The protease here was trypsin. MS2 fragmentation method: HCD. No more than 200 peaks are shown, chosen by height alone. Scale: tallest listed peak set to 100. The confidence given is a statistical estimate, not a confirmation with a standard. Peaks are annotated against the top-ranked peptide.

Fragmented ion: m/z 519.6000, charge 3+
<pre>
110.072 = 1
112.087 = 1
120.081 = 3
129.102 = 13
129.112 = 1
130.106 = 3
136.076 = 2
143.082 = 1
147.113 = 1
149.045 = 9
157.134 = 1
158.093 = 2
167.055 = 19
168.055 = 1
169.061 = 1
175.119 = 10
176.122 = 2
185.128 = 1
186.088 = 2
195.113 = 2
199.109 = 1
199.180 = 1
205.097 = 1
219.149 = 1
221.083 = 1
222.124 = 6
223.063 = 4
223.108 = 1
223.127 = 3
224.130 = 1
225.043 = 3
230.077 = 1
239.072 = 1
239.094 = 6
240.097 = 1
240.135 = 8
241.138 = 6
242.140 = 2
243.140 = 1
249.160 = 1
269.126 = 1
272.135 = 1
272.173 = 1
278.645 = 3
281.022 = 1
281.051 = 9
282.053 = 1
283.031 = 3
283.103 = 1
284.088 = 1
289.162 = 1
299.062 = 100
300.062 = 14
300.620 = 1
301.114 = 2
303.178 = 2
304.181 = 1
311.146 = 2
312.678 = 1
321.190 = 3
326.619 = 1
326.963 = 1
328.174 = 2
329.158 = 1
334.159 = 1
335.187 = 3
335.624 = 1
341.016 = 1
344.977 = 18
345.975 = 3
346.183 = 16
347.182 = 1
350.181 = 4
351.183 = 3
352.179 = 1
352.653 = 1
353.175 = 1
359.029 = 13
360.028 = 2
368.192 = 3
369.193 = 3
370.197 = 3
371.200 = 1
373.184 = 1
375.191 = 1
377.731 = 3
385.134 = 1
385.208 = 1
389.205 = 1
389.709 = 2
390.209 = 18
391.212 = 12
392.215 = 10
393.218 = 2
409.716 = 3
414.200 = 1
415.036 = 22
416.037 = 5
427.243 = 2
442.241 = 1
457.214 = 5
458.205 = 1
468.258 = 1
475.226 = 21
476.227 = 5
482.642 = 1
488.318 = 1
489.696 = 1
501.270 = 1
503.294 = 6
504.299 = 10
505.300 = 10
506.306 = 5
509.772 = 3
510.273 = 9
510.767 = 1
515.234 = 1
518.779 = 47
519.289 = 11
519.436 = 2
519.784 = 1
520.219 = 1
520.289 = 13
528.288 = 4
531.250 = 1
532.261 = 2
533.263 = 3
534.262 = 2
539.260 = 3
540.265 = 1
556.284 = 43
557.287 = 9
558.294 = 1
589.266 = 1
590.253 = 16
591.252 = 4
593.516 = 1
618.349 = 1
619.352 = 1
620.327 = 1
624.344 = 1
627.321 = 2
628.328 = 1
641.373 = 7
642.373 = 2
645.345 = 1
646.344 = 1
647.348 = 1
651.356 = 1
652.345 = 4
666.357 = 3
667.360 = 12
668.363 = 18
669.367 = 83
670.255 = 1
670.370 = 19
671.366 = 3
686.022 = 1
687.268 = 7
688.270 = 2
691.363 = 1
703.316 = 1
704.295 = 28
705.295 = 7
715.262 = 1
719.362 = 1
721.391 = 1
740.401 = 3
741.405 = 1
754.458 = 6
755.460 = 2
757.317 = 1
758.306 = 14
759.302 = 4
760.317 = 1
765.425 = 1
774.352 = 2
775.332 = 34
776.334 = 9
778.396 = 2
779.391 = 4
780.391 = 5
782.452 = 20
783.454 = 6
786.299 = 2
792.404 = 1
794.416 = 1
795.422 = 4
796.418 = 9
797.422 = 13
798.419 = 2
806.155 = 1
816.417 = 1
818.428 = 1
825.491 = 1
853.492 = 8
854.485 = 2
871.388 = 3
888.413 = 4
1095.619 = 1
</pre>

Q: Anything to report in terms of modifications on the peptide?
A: Yes. The peptide carries the following: deamidation on Q11.

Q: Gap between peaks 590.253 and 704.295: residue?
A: The residue mass of asparagine (N) is 114.043, which matches the gap of 114.042.

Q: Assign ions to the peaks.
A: y1 (175.119) | y2 (289.162) | y3 (346.183) | y4 (475.226) | y5 (590.253) | y6 (704.295) | y6^2 (352.653) | y7 (775.332) | y8 (888.413) | b3 (328.174) | b4 (427.243) | b5 (556.284) | b5^2 (278.645) | b6 (669.367) | b6^2 (335.187) | b7 (782.452) | b8 (853.492) | y1-NH3 (158.093) | y2-NH3 (272.135) | y3-NH3 (329.158) | y4-H2O (457.214) | y6-NH3 (687.268) | y7-H2O (757.317) | y7-NH3 (758.306) | y8-NH3 (871.388) | b3-NH3 (311.146) | b5-NH3 (539.260) | b6-H2O (651.356) | b6-NH3 (652.345) | b7-NH3 (765.425) | a5 (528.288) | a6 (641.373) | a7 (754.458) | a8 (825.491) | int(IA-CO) (157.134) | int(IA) (185.128) | int(AN) (186.088) | int(ND) (230.077) | int(AND) (301.114) | int(IAND) (414.200) | int(GRVE) (442.241) | immonium R-NH3 (112.087) | immonium R (129.112) | y1 13C (176.122) | y4 13C (476.227) | b5-NH3 13C (540.265) | b5 13C (557.287) | b5 13C2 (558.294) | y5 13C (591.252) | a6 13C (642.373) | b6 13C (670.370) | y6-NH3 13C (688.270) | y6 13C (705.295) | a7 13C (755.460) | y7 13C (776.334) | b7 13C (783.454)

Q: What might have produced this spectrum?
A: NGRVEIIANDQ(deam)GNR
Confidence: 0.98